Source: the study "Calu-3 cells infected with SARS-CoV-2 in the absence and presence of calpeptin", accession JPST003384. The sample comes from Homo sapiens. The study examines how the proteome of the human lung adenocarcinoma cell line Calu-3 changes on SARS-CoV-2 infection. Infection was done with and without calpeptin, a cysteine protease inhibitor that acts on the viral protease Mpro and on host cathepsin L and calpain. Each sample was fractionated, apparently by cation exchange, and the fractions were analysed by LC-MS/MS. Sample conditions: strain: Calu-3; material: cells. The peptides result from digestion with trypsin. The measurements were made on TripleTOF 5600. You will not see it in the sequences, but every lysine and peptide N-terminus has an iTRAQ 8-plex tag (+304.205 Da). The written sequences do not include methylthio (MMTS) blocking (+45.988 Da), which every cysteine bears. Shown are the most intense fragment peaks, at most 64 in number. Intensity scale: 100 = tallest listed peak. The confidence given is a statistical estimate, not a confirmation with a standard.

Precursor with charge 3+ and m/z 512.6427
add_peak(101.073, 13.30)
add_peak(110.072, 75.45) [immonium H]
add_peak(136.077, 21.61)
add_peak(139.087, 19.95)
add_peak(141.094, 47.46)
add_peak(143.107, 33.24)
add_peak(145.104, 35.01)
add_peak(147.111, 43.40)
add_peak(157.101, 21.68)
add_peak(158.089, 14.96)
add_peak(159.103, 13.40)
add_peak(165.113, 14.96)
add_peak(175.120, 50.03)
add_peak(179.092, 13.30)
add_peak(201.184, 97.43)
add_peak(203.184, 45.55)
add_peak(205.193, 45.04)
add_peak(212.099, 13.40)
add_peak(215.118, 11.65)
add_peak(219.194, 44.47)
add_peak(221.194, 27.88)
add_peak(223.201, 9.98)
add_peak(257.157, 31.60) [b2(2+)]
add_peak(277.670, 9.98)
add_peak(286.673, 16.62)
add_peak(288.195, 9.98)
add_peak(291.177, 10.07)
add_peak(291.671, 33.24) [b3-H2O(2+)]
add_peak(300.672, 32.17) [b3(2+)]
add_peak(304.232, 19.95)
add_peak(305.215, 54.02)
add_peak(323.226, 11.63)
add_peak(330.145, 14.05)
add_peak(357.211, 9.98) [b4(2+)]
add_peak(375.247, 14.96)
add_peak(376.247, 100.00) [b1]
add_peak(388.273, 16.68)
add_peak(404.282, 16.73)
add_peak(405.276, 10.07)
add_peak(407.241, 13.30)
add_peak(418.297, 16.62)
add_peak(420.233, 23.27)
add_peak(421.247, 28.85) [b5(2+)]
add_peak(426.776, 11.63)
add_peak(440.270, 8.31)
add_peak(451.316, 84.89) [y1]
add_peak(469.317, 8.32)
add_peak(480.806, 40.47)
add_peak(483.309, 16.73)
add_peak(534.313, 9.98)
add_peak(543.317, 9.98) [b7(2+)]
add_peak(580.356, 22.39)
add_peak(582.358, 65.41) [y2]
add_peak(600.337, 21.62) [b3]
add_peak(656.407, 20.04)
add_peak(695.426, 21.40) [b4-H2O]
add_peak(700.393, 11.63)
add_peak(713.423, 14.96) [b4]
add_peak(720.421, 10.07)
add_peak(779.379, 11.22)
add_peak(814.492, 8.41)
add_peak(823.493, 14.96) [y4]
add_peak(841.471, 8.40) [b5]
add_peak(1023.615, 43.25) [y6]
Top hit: AHSIQIMK, probability 99%
Modifications: only the fixed ones; Formula: C54[13C]14H118N18[15N]2O17S; Calculated mass: 1534.9115 Da; Precursor mass error: -3.4 ppm; Share of listed intensity explained: 36%; Bonds covered: 7 of 7; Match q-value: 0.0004; Observed mass: 1534.906 Da